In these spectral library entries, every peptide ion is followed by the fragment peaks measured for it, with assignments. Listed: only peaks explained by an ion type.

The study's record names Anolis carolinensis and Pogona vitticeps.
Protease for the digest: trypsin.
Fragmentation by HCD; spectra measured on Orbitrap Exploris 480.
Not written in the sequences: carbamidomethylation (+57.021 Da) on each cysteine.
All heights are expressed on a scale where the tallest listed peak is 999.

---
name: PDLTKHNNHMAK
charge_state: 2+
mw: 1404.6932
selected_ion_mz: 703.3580
ms2:
- {mz: 110.07, intensity: 181, ion: "immonium H"}
- {mz: 129.10, intensity: 673, ion: "y1-H2O"}
- {mz: 130.09, intensity: 129, ion: "y1-NH3"}
- {mz: 147.11, intensity: 265, ion: "y1"}
- {mz: 185.09, intensity: 150, ion: "a2"}
- {mz: 213.09, intensity: 944, ion: "b2"}
- {mz: 218.15, intensity: 475, ion: "y2"}
- {mz: 230.15, intensity: 166, ion: "internal-TK"}
- {mz: 326.17, intensity: 422, ion: "b3"}
- {mz: 349.19, intensity: 401, ion: "y3"}
- {mz: 409.21, intensity: 162, ion: "b4-H2O"}
- {mz: 426.20, intensity: 91, ion: "y7++"}
- {mz: 427.22, intensity: 208, ion: "b4"}
- {mz: 486.25, intensity: 184, ion: "y4"}
- {mz: 529.26, intensity: 266, ion: "b9++"}
- {mz: 540.77, intensity: 138, ion: "y9++"}
- {mz: 555.32, intensity: 142, ion: "b5"}
- {mz: 586.28, intensity: 121, ion: "b10-NH3++"}
- {mz: 588.81, intensity: 119, ion: "y10-NH3++"}
- {mz: 594.78, intensity: 454, ion: "b10++"}
- {mz: 597.32, intensity: 352, ion: "y10++"}
- {mz: 600.30, intensity: 144, ion: "y5"}
- {mz: 621.79, intensity: 99, ion: "b11-NH3++"}
- {mz: 630.30, intensity: 341, ion: "b11++"}
- {mz: 654.83, intensity: 225, ion: "y11++"}
- {mz: 674.37, intensity: 216, ion: "b6-H2O"}
- {mz: 694.35, intensity: 286, ion: "parent-H2O++"}
- {mz: 694.85, intensity: 477, ion: "parent-NH3++"}
- {mz: 697.31, intensity: 93, ion: "y6-NH3"}
- {mz: 714.34, intensity: 362, ion: "y6"}
- {mz: 834.37, intensity: 196, ion: "y7-NH3"}
- {mz: 851.40, intensity: 999, ion: "y7"}
- {mz: 920.46, intensity: 109, ion: "b8"}
- {mz: 962.46, intensity: 137, ion: "y8-NH3"}
- {mz: 979.49, intensity: 337, ion: "y8"}
- {mz: 1057.51, intensity: 178, ion: "b9"}
- {mz: 1080.54, intensity: 335, ion: "y9"}
- {mz: 1188.56, intensity: 182, ion: "b10"}
- {mz: 1193.63, intensity: 127, ion: "y10"}
- {mz: 1308.66, intensity: 108, ion: "y11"}
- {mz: 1405.71, intensity: 213, ion: "parent"}
How sure: high